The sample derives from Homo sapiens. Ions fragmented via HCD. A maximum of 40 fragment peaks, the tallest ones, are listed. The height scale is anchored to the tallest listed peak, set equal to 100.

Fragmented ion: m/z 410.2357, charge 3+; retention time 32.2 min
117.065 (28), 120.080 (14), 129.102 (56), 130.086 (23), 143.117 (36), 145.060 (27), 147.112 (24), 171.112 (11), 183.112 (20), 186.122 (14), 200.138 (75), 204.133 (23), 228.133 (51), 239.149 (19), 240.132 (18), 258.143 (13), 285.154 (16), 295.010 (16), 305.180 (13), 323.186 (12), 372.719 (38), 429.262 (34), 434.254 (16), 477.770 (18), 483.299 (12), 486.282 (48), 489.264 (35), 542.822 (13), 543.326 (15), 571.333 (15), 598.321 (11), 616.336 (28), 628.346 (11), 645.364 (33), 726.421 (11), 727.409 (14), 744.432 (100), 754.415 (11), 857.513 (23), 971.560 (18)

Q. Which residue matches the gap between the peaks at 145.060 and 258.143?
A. The distance between the peaks is 113.083, which fits the residue mass of leucine or isoleucine (L/I), 113.084.

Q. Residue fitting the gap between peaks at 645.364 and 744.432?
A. Delta = 99.068; match: valine (V) (residue mass 99.068).

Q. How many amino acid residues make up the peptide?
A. Number of residues: 12.

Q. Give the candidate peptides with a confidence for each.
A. SGLNIVRPSTGK - 0.99

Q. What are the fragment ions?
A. 147.112 -> y1+, 204.133 -> y2+, 305.180 -> y3+, 489.264 -> y5+, 645.364 -> y6+, 323.186 -> y6++, 744.432 -> y7+, 372.719 -> y7++, 857.513 -> y8+, 429.262 -> y8++, 971.560 -> y9+, 486.282 -> y9++, 542.822 -> y10++, 571.333 -> y11++, 145.060 -> b2+, 258.143 -> b3+, 129.102 -> y1-H2O+, 130.086 -> y1-NH3+, 186.122 -> y2-H2O+, 726.421 -> y7-H2O+, 727.409 -> y7-NH3+, 477.770 -> y9-NH3++, 240.132 -> b3-H2O+, 117.065 -> a2+, 143.117 -> internal GL-CO, 171.112 -> internal GL, 200.138 -> internal LN-CO, 228.133 -> internal LN, 285.154 -> internal GLN, 483.299 -> internal NIVR, 543.326 -> y10++ M+1

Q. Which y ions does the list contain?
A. y1, y2, y3, y5, y6, y7, y8, y9, y10 and y11.

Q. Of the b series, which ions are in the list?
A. b2 and b3.